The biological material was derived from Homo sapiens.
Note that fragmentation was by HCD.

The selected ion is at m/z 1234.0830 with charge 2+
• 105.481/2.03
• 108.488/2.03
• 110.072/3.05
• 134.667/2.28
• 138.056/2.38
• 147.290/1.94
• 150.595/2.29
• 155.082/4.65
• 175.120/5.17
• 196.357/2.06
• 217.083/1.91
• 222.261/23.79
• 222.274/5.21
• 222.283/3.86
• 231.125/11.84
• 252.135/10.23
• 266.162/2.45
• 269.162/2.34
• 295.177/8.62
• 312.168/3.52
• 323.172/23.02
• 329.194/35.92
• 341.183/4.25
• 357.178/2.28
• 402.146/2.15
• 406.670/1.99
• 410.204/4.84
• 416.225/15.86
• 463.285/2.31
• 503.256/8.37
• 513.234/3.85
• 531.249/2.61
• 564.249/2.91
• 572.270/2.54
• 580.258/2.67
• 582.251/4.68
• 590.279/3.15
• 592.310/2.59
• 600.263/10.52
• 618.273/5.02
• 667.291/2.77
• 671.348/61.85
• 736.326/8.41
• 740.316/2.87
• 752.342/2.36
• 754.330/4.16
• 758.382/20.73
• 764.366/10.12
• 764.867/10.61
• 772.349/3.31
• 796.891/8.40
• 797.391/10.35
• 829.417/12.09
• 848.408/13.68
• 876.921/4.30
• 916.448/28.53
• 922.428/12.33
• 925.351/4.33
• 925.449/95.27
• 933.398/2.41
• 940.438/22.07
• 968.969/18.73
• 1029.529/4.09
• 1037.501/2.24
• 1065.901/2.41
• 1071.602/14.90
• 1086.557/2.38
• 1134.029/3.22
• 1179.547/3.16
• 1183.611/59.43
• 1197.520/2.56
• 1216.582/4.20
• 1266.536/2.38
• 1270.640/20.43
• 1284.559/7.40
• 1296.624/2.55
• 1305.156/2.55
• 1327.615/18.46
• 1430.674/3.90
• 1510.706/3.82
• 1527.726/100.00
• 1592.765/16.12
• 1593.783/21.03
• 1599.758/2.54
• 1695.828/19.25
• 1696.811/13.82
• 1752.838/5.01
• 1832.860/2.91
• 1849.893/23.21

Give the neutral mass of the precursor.
Neutral mass = 2 × (m/z − 1.00728) = 2466.151 Da.

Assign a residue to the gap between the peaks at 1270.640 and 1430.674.
The spacing comes out at 160.034. That corresponds to cysteine (C) with carbamidomethylation, residue mass 160.031.

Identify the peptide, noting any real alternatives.
SLGGSESPGPAPC[Carbamidomethyl]SPGLSASPASSPGR
Certainty: firm

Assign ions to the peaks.
155.082 [int(PG)], 175.120 [y1], 217.083 [int(SE)], 252.135 [int(PGP)], 312.168 [y3-NH3], 323.172 [int(PGPA)], 329.194 [y3], 402.146 [int(C[Carbamidomethyl]SPG)], 416.225 [y4], 503.256 [y5], 513.234 [b6-H2O], 531.249 [b6], 580.258 [int(PGPAPC[Carbamidomethyl])], 590.279 [a7], 592.310 [y13²⁺], 600.263 [b7-H2O], 618.273 [b7], 671.348 [y7], 754.330 [b9-H2O], 758.382 [y8], 764.366 [y16²⁺], 764.867 [y16²⁺ M+1], 772.349 [b9], 829.417 [y9], 848.408 [y18²⁺], 876.921 [y19²⁺], 916.448 [y10], 922.428 [b11-H2O], 925.449 [y20²⁺], 940.438 [b11], 968.969 [y21²⁺], 1029.529 [y11], 1037.501 [b12], 1086.557 [y12], 1134.029 [y25²⁺], 1183.611 [y13], 1197.520 [b13], 1266.536 [b14-H2O], 1270.640 [y14], 1284.559 [b14], 1430.674 [y15], 1510.706 [y16-NH3], 1527.726 [y16], 1695.828 [y18], 1752.838 [y19], 1832.860 [y20-NH3], 1849.893 [y20]

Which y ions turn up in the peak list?
y1, y3, y4, y5, y7, y8, y9, y10, y11, y12, y13, y14, y15, y16, y18, y19, y20, y21 and y25.